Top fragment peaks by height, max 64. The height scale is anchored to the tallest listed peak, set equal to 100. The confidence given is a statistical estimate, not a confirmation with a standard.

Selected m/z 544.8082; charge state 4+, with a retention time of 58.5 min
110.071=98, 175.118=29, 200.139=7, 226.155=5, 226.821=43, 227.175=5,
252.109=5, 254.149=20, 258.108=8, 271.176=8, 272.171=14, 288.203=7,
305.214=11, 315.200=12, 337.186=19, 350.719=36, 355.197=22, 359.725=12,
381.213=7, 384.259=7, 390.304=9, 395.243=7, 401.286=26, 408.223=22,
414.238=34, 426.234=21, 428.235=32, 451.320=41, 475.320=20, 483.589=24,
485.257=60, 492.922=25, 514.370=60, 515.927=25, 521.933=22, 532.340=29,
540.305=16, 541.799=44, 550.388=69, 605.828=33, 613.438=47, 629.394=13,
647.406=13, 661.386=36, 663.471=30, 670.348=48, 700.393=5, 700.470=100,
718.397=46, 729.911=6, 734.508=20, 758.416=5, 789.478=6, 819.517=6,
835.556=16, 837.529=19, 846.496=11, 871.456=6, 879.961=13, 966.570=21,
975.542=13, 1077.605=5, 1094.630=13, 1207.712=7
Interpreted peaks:
mz,ion
175.118,y1 +R
288.203,y2 +I
401.286,y3 +L
514.370,y4 +I
613.438,y5 +V
700.470,y6 +S
837.529,y7 +H
966.570,y8 +E
1094.630,y9 +Q
1207.712,y10 +L
729.911,y12++ +HN
758.416,y13++ +G
879.961,y16++ +GGE
475.320,b2 +[+304.2071]-IG
532.340,b3 +G
661.386,b4 +E
718.397,b5 +G
428.235,b6++ +H
485.257,b7++ +N
541.799,b8++ +L
605.828,b9++ +Q
670.348,b10++ +E
492.922,b11+++ +H
521.933,b12+++ +S
271.176,y2-NH3
384.259,y3-NH3
819.517,y7-H2O
1077.605,y9-NH3
871.456,y16-NH3++
700.393,b5-H2O
390.304,a1
540.305,p-H2O++++
227.175,IL internal
252.109,HN internal
258.108,QE internal
110.071,imm. H
305.214,intact tag
Putative peptide: [+304.2071]-IGGEGHNLQEHSVILIR (near certain)
Mods: a TMTpro tag on the N-terminus; Molecular formula: C89[13C]7H159N27[15N]2O28; Error: -2.2 ppm; Backbone bonds with an ion: 16 of 16; Measured neutral mass: 2175.204 Da; Peptide ends: one end was not made by the enzyme

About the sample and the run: The proteins underwent trypsin digestion. Instrument of acquisition: Orbitrap Fusion Lumos.